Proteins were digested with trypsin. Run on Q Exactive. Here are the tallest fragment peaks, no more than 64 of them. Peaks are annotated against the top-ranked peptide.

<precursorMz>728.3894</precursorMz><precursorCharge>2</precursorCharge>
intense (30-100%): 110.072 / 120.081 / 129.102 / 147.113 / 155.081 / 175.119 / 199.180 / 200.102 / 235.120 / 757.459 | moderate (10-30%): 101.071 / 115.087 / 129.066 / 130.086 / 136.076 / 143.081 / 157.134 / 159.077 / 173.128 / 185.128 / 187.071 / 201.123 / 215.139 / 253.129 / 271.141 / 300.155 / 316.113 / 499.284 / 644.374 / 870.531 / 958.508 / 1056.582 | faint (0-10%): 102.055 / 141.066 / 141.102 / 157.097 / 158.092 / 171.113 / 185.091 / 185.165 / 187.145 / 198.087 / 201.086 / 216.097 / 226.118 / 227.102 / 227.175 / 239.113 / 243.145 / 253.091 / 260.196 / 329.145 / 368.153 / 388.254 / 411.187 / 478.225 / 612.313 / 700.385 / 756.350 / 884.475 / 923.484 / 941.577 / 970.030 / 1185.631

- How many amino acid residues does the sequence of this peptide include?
  14 residues in total.

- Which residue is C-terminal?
  The residue is lysine (K).

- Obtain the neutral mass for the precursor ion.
  Applying (m/z − 1.00728) × 2 yields 1454.764 Da.

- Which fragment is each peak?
  m/z 200.102: b3
m/z 129.102: y1-18
m/z 757.459: y6
m/z 147.113: y1
m/z 644.374: y5
m/z 129.066: b2
m/z 253.129: b4-18
m/z 300.155: internal DAL
m/z 101.071: a2
m/z 870.531: y7
m/z 316.113: internal AED
m/z 130.086: y1-17
m/z 499.284: y4-17
m/z 271.141: b4
m/z 941.577: y8
m/z 102.055: immonium E
m/z 388.254: y3
m/z 329.145: internal GAAE
m/z 1185.631: y10
m/z 243.145: a4
m/z 260.196: y2

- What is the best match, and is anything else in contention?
  AGAAEDALLQQQIK
Match confidence: 0.99

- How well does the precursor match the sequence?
  The calculated m/z equals 728.3937; accordingly, the error equals -5.9 ppm.